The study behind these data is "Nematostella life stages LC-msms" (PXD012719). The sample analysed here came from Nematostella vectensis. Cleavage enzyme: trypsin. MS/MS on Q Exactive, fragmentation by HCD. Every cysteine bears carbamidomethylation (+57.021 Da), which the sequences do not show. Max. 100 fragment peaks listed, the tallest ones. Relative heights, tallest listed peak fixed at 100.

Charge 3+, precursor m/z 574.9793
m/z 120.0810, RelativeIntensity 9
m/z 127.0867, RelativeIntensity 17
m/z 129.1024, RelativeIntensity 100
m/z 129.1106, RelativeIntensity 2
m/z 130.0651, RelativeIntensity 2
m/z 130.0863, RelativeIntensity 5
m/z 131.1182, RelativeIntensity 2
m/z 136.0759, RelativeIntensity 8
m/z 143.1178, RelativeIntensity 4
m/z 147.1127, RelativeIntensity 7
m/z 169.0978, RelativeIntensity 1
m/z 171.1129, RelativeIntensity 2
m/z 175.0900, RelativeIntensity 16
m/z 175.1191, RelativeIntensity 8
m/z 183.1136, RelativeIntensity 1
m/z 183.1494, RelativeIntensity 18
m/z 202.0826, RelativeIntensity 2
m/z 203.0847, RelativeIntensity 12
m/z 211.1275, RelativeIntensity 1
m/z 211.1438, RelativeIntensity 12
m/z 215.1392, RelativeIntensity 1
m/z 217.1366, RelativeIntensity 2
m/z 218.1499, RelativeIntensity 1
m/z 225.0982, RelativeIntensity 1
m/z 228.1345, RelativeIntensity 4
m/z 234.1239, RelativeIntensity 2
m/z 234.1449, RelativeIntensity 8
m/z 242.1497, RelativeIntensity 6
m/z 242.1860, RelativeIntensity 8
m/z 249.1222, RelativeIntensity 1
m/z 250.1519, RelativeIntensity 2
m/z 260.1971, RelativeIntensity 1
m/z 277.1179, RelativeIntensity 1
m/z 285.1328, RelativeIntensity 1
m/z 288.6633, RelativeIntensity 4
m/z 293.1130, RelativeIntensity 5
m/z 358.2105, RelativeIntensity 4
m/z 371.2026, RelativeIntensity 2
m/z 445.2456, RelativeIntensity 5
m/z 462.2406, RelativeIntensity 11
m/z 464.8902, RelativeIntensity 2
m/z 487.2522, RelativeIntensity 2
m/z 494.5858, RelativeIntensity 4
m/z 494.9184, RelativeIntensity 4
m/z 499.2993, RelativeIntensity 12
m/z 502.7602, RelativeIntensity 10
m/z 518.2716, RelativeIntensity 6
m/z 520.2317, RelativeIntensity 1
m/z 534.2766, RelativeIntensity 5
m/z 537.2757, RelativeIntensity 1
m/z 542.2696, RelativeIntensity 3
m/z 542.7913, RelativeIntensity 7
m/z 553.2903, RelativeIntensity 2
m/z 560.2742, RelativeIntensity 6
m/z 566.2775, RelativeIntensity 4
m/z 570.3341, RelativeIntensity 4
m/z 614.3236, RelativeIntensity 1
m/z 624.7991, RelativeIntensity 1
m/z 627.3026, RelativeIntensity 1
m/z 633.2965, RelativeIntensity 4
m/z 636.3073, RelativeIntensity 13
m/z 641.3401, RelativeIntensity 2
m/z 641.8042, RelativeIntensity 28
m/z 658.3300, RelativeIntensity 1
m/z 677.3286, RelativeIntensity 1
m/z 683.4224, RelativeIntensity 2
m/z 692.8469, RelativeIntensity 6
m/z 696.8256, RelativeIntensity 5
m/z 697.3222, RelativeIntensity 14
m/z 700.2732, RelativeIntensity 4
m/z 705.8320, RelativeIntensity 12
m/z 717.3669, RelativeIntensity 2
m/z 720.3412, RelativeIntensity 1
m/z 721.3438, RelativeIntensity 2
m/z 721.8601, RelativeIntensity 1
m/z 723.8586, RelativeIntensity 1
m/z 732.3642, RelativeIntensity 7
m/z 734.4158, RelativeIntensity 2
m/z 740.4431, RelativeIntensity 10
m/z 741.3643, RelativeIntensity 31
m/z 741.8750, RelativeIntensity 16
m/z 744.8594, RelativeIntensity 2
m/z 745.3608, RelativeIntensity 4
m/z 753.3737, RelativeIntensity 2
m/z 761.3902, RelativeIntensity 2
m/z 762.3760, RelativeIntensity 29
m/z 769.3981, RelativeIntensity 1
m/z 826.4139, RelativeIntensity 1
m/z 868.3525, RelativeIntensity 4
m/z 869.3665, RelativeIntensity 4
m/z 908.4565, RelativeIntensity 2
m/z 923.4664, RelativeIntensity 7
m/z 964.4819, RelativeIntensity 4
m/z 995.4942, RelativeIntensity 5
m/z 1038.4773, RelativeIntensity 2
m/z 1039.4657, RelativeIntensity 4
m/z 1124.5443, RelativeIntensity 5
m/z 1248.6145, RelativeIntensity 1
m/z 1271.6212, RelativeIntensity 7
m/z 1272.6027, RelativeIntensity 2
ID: LKPLFESFKDFHSK
How sure: 99%
PTMs: none | Molecular formula: C83H123N19O21 | Precursor error: +1.1 ppm | Matched intensity: 38% | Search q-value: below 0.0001 | From protein: alanine transaminase (NEMVEDRAFT_v1g236165, A7T0S1) | Location: 476-489 | Protein's organism: Nematostella vectensis | Measured neutral mass: 1721.916 Da | Residues the ladder does not order: L1-K2
What each peak is: 120.0810 -> immonium F, 129.1024 -> y(1)-H2O, 130.0863 -> y(1)-NH3, 147.1127 -> y(1), 218.1499 -> b(4)-NH3++, 234.1449 -> y(2), 242.1860 -> b(2), 358.2105 -> internal-PLF, 371.2026 -> y(3), 487.2522 -> internal-PLFE, 494.5858 -> y(12)+++, 494.9184 -> y(12)+++ isotope, 518.2716 -> y(4), 627.3026 -> y(10)-H2O++, 633.2965 -> y(5), 636.3073 -> y(10)++, 692.8469 -> y(11)++, 732.3642 -> y(12)-H2O++, 741.3643 -> y(12)++, 761.3902 -> y(6), 908.4565 -> y(7), 995.4942 -> y(8), 1124.5443 -> y(9), 1271.6212 -> y(10)
Looks chimeric with: LNPGQVGFYR (2+), giving 175.1191 -> y(1), 228.1345 -> b(2), 542.2696 -> y(4), 641.3401 -> y(5), 769.3981 -> y(6), 826.4139 -> y(7), 923.4664 -> y(8)